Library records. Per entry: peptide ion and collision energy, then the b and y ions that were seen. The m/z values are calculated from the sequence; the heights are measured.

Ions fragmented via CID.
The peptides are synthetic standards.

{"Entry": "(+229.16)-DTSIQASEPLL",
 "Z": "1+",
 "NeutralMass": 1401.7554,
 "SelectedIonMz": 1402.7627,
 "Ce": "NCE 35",
 "mz_values": [446.245, 533.277, 646.361, 774.419, 845.457, 932.489, 1061.531, 1158.584, 1271.668],
 "intensity_values": [2, 9, 14, 33, 37, 28, 100, 8, 26],
 "ann": ["b2", "b3", "b4", "b5", "b6", "b7", "b8", "b9", "b10"]}

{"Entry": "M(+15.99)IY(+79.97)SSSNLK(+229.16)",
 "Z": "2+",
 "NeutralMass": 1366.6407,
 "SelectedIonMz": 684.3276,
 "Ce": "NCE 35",
 "mz_values": [261.127, 376.276, 432.753, 489.360, 504.156, 554.268, 591.188, 603.403, 610.810, 678.220, 690.435, 765.253, 777.467, 864.499, 879.295, 992.379, 1107.528],
 "intensity_values": [11, 100, 2, 40, 49, 7, 16, 33, 8, 2, 22, 4, 26, 54, 14, 39, 43],
 "ann": ["b2", "y1", "y6^2", "y2", "b3", "y7^2", "b4", "y3", "y8^2", "b5", "y4", "b6", "y5", "y6", "b7", "b8", "y7"]}

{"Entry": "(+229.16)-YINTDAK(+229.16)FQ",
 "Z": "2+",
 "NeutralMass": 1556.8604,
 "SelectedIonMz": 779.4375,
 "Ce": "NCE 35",
 "mz_values": [393.234, 506.318, 583.324, 620.361, 632.869, 651.403, 706.403, 721.408, 722.440, 836.435, 837.467, 907.472, 938.514, 1052.557, 1165.641, 1264.730],
 "intensity_values": [22, 14, 1, 12, 44, 10, 100, 10, 73, 66, 29, 6, 8, 27, 27, 1],
 "ann": ["b1", "b2", "y8^2", "b3", "b7^2", "y3", "b8^2", "b4", "y4", "b5", "y5", "b6", "y6", "y7", "y8", "b7"]}

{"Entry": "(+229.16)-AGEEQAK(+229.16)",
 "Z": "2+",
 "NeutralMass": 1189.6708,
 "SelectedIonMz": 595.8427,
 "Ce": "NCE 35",
 "mz_values": [301.207, 358.229, 376.276, 417.232, 445.743, 447.313, 487.271, 575.371, 616.314, 704.414, 744.373, 815.410, 833.457, 890.478],
 "intensity_values": [26, 21, 58, 2, 2, 60, 100, 61, 78, 84, 47, 38, 50, 61],
 "ann": ["b1", "b2", "y1", "y5^2", "y6^2", "y2", "b3", "y3", "b4", "y4", "b5", "b6", "y5", "y6"]}

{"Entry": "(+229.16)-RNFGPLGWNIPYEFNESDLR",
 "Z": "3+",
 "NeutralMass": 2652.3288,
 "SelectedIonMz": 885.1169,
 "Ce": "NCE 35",
 "mz_values": [288.203, 401.232, 457.774, 486.285, 490.262, 579.325, 619.305, 635.291, 636.346, 647.383, 692.888, 704.404, 733.348, 741.414, 822.946, 841.894, 870.405, 887.467, 914.541, 961.002, 971.562, 1009.458, 1018.023, 1082.544, 1126.060, 1157.642, 1172.522, 1183.574, 1240.116, 1269.575, 1271.685, 1382.659, 1384.769, 1496.702],
 "intensity_values": [16, 1, 2, 4, 2, 10, 2, 10, 100, 1, 48, 2, 4, 3, 5, 1, 2, 2, 2, 4, 3, 7, 3, 7, 2, 3, 5, 88, 2, 53, 17, 2, 11, 1],
 "ann": ["y2", "b5^2", "b6^2", "b7^2", "y4", "b8^2", "y5", "y10^2", "b9^2", "b3", "b10^2", "b4", "y6", "b11^2", "b12^2", "y13^2", "y14^2", "b13^2", "b6", "b14^2", "b7", "y8", "b15^2", "b16^2", "b17^2", "b8", "y9", "b18^2", "b19^2", "y10", "b9", "y11", "b10", "y12"]}

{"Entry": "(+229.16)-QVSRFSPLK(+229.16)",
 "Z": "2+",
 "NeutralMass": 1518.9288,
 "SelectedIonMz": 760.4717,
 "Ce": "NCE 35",
 "mz_values": [358.229, 376.276, 457.297, 489.360, 516.295, 532.327, 544.329, 572.837, 581.861, 586.413, 673.445, 700.430, 820.513, 847.499, 934.531, 976.614, 1031.583, 1063.646, 1144.668, 1162.715],
 "intensity_values": [34, 100, 28, 10, 3, 10, 22, 10, 34, 85, 84, 45, 55, 18, 42, 16, 6, 34, 51, 64],
 "ann": ["b1", "y1", "b2", "y2", "b7^2", "y7^2", "b3", "b8^2", "y8^2", "y3", "y4", "b4", "y5", "b5", "b6", "y6", "b7", "y7", "b8", "y8"]}

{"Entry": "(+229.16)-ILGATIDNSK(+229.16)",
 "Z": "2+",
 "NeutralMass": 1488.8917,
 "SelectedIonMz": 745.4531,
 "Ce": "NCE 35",
 "mz_values": [343.254, 376.276, 403.234, 456.338, 463.308, 489.277, 513.360, 577.351, 584.397, 685.445, 692.378, 798.529, 906.509, 913.556, 977.547, 1034.568, 1114.631, 1147.652],
 "intensity_values": [97, 52, 1, 61, 1, 15, 5, 3, 8, 5, 5, 2, 23, 3, 1, 59, 36, 100],
 "ann": ["b1", "y1", "y5^2", "b2", "y2", "y7^2", "b3", "y3", "b4", "b5", "y4", "b6", "y6", "b7", "y7", "y8", "b9", "y9"]}

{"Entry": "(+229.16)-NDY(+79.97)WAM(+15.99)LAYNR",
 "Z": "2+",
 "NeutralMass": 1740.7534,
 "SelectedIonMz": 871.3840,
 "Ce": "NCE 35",
 "mz_values": [289.162, 344.213, 452.225, 459.240, 523.262, 636.346, 702.270, 783.382, 854.419, 888.349, 959.386, 1040.498, 1106.422, 1219.506, 1283.528, 1290.543, 1398.555, 1453.606, 1567.649],
 "intensity_values": [9, 21, 42, 100, 65, 38, 28, 18, 45, 21, 50, 14, 24, 79, 48, 32, 11, 11, 13],
 "ann": ["y2", "b1", "y3", "b2", "y4", "y5", "b3", "y6", "y7", "b4", "b5", "y8", "b6", "b7", "y9", "b8", "y10", "b9", "b10"]}

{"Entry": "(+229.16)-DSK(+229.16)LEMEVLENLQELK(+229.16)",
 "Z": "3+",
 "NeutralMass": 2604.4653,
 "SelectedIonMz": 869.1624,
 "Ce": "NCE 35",
 "mz_values": [395.247, 451.789, 516.310, 581.831, 646.352, 695.886, 746.461, 752.428, 789.487, 816.950, 859.545, 873.971, 902.571, 909.000, 930.513, 973.588, 994.542, 1031.614, 1059.064, 1087.629, 1102.631, 1115.606, 1131.145, 1162.654, 1215.715, 1291.697, 1314.783, 1390.765, 1443.826, 1503.849, 1574.866, 1632.892, 1746.935, 1860.019],
 "intensity_values": [2, 4, 12, 8, 100, 95, 49, 69, 2, 40, 2, 56, 2, 4, 44, 33, 22, 5, 28, 2, 28, 27, 7, 3, 22, 7, 5, 8, 2, 5, 3, 3, 1, 1],
 "ann": ["b3^2", "b4^2", "b5^2", "b6^2", "b7^2", "b8^2", "y4", "b9^2", "b3", "b10^2", "y5", "b11^2", "b4", "y13^2", "b12^2", "y6", "b13^2", "b5", "b14^2", "y14^2", "y7", "b15^2", "y15^2", "b6", "y8", "b7", "y9", "b8", "y10", "b9", "y11", "b10", "b11", "b12"]}

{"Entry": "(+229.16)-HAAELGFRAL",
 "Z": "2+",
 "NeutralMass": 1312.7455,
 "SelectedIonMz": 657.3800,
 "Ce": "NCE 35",
 "mz_values": [359.240, 367.229, 376.219, 404.729, 438.266, 474.269, 478.264, 506.309, 509.303, 556.314, 563.330, 591.833, 638.346, 676.414, 751.430, 805.457, 808.451, 876.494, 947.531, 955.520],
 "intensity_values": [4, 34, 4, 18, 25, 4, 3, 4, 21, 100, 40, 30, 65, 62, 25, 13, 21, 41, 72, 11],
 "ann": ["y3", "b1", "b5^2", "b6^2", "b2", "y9^2", "b7^2", "y4", "b3", "b8^2", "y5", "b9^2", "b4", "y6", "b5", "y7", "b6", "y8", "y9", "b7"]}

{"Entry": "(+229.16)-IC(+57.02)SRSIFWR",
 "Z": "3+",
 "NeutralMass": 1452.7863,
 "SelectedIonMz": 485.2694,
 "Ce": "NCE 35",
 "mz_values": [175.119, 254.637, 343.254, 361.198, 373.713, 417.229, 432.746, 473.771, 476.262, 503.285, 508.267, 547.305, 556.277, 590.317, 621.351, 640.345, 708.383, 946.534, 1093.603],
 "intensity_values": [55, 3, 54, 14, 45, 12, 2, 25, 10, 15, 51, 100, 17, 8, 15, 90, 44, 1, 5],
 "ann": ["y1", "y3^2", "b1", "y2", "b4^2", "b5^2", "y6^2", "b6^2", "y7^2", "b2", "y3", "b7^2", "y8^2", "b3", "y4", "b8^2", "y5", "b6", "b7"]}